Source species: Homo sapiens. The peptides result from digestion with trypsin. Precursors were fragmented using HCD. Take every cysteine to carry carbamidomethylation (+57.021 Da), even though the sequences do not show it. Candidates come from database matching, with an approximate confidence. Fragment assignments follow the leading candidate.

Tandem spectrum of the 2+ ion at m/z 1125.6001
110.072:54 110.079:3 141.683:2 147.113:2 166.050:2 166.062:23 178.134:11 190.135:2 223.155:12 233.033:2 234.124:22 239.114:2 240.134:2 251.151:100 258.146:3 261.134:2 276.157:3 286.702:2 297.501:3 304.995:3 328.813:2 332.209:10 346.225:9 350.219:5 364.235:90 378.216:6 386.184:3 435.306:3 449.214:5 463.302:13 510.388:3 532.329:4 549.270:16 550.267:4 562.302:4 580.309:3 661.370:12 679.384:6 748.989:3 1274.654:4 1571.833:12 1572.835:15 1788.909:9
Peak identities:
147.113: y1 +K
276.157: y2 +E
549.270: y4 +SW
1274.654: y10
1571.833: y13 +PSI
251.151: b2 +IH
364.235: b3 +L
463.302: b4 +V
679.384: b6 +SE
258.146: y2-H2O
346.225: b3-H2O
532.329: b5-H2O
661.370: b6-H2O
223.155: a2
435.306: a4
239.114: internal TH
350.219: internal HLV
386.184: internal THF
110.072: imm H
1572.835: y13 13C
Peptide call: IHLVSEPSITHFLQVSWEK, 90%
Modifications: none
Molecular formula: C105H160N26O29
Mass error: +0.5 ppm
Bond coverage: 8 of 18
Protein match: DNA repair protein XRCC4 (XRCC4, Q13426)
Taxon: Homo sapiens
Neutral mass: 2249.186 Da
Order not shown by the fragments: I1-H2, S5-E6, P7-I9, T10-V15, S16-W17